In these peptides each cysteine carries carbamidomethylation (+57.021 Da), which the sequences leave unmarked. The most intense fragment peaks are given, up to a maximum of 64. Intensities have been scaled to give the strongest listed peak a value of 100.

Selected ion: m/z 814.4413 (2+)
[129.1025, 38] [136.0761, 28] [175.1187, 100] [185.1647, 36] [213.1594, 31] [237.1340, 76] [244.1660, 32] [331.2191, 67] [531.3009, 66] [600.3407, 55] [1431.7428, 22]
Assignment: VLADLTAGAVADAERR 90%
PTMs: none; Chemical formula: C68H118N22O24; Monoisotopic mass: 1626.8689 Da; Explained intensity: 54%; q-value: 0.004; Observed mass: 1626.868 Da; Residues the ladder does not order: V1-L2, A3-D12, A13-E14
Assigned peaks: 175.1187 (y1+), 185.1647 (a2+), 213.1594 (b2+), 331.2191 (y2+), 531.3009 (y4+)

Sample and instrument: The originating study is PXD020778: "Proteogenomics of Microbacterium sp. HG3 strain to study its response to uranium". The sample originates from Microbacterium sp. Sample details: strain: HG3. The proteins underwent trypsin digestion. The mass spectrometer was Q Exactive HF.